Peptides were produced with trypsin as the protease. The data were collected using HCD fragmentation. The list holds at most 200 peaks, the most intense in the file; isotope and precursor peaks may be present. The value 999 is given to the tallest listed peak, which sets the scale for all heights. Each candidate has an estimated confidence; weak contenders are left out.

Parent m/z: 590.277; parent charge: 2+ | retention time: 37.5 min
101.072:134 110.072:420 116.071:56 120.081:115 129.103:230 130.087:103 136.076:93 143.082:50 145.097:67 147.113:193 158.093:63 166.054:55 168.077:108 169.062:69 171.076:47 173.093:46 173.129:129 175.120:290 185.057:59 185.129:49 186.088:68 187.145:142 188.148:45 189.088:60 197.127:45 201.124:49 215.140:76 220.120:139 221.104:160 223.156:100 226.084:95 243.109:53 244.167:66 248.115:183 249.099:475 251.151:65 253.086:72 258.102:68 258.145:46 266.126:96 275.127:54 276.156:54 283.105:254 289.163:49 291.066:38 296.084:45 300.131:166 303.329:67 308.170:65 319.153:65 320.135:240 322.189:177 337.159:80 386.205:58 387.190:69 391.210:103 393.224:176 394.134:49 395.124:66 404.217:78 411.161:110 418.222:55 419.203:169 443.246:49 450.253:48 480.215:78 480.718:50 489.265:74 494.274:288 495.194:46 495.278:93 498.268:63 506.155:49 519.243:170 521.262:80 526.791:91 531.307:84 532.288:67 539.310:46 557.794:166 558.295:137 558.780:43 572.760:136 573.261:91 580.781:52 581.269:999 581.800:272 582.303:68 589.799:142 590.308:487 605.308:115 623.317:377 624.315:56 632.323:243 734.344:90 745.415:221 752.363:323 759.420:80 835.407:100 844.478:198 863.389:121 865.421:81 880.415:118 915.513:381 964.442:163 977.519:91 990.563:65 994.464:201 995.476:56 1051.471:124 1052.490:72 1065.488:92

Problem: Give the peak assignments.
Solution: 175.12 [y1], 322.19 [y2], 393.22 [y3], 494.27 [y4], 623.32 [y5], 752.36 [y6], 880.42 [y7], 994.46 [y8], 1051.47 [y9], 186.09 [b2], 300.13 [b3], 605.31 [y5-H2O], 734.34 [y6-H2O], 863.39 [y7-NH3], 168.08 [b2-H2O], 169.06 [b2-NH3], 283.11 [b3-NH3], 411.16 [b4-NH3], 101.07 [a1], 158.09 [a2], 581.27 [prec-H2O^2], 120.08 [Imm-F], 495.28 [y4 M+1], 624.32 [y5 M+1], 995.48 [y8 M+1]

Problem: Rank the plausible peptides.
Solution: QGNQEETAFR (99%)

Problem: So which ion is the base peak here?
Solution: mz=581.269; ion=prec-H2O^2; description=the whole peptide after loss of water